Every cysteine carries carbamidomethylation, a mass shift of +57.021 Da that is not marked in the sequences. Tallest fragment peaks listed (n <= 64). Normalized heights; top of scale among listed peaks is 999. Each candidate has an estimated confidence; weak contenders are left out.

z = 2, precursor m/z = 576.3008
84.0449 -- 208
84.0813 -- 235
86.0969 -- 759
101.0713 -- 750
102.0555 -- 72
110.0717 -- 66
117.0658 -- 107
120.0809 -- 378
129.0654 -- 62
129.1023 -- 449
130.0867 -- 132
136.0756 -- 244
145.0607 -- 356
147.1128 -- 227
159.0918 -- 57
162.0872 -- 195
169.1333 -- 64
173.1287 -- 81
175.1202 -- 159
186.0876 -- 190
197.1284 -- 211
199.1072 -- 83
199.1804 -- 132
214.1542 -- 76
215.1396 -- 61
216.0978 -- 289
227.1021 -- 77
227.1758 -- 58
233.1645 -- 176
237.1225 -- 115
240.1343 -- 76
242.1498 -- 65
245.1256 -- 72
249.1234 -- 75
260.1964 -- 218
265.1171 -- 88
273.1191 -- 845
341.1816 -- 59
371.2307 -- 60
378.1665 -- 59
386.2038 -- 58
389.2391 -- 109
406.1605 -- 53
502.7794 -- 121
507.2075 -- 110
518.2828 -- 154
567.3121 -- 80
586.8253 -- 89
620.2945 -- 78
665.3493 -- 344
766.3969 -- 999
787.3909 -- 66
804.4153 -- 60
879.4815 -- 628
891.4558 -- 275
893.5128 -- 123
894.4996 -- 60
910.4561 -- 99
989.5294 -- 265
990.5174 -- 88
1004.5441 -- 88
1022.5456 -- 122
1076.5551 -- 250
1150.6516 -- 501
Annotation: y1 147.1128 | y2 260.1964 | y3 389.2391 | y4 518.2828 | y5 665.3493 | y6 766.3969 | y7 879.4815 | b2 145.0607 | b3 273.1191 | b4 386.2038 | y1-H2O 129.1023 | y1-NH3 130.0867 | y3-H2O 371.2307 | y8-H2O 989.5294 | y8-NH3 990.5174 | a2 117.0658 | a3 245.1256 | internal GQ 186.0876 | internal IT-H2O 197.1284 | internal QI-CO 214.1542 | internal IT 215.1396 | internal QI 242.1498 | internal TF 249.1234 | internal TFE 378.1665 | internal FEE 406.1605 | internal TFEE 507.2075 | imm E-H2O 84.0449 | imm K-NH3 84.0813 | imm L/I 86.0969 | imm Q 101.0713 | imm E 102.0555 | imm F 120.0809
Sequences that fit: {"SGQITFEELK": "99%"}
Modifications: none; Bond coverage: 8 of 9; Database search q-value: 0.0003

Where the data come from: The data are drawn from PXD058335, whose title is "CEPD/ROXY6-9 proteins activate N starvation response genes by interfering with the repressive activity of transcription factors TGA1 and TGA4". The biological material was derived from Arabidopsis thaliana. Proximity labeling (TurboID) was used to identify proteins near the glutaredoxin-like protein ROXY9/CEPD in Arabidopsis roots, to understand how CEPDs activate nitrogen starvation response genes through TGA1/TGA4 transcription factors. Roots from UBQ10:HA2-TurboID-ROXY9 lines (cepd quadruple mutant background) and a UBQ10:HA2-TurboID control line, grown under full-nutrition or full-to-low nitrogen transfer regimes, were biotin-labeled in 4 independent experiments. Recorded for this sample: strain: Col-0; material: root; treatment: biotin 150 µM, 1 h; extract: streptavidin pull-down of biotinylated proteins. The peptides come from proteins digested with trypsin. Measured on Q Exactive HF. Peaks come from MaxQuant's processed lists, in which most multiply charged fragments are given as 1+.